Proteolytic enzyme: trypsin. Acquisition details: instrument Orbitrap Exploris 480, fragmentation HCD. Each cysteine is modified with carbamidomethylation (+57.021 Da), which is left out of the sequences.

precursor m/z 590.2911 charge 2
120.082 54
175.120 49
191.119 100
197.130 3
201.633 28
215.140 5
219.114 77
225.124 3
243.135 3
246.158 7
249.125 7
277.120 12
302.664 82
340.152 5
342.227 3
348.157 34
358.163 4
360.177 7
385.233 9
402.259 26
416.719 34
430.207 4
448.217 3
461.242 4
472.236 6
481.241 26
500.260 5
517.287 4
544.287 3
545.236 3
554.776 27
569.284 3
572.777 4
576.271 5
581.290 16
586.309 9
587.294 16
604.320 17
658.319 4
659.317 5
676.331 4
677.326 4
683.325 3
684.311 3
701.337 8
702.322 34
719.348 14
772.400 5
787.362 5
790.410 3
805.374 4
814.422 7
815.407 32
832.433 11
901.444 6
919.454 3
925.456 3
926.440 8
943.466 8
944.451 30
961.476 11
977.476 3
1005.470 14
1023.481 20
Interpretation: AFELDSDARR (99%)
PTMs: none; Monoisotopic mass: 1178.5680 Da; Mass error: -0.3 ppm; Bonds covered: 8 of 9; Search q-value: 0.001; Observed mass: 1178.568 Da; Cleavage: one end was not made by the enzyme
Matched peaks:
191.119	a2
302.664	y5(2+)
219.114	b2
120.082	immonium F
175.120	y1
416.719	y7(2+)
702.322	y6-NH3
348.157	b3
815.407	y7-NH3
944.451	y8-NH3
554.776	y9(2+)
402.259	y3
481.241	y8(2+)
604.320	y5
587.294	y5-NH3
581.290	precursor-H2O(2+)
1005.470	b9
719.348	y6
277.120	internal FE
832.433	y7
961.476	y8
586.309	y5-H2O
385.233	y3-NH3
701.337	y6-H2O
943.466	y8-H2O
360.177	y6(2+)
814.422	y7-H2O
249.125	internal FE-CO
472.236	y8-H2O(2+)
215.140	internal EL-CO
576.271	b5
500.260	y4-NH3
340.152	internal ELD-H2O
517.287	y4
358.163	internal ELD
461.242	b4
430.207	internal SDAR
225.124	internal EL-H2O
977.476	a9
243.135	internal EL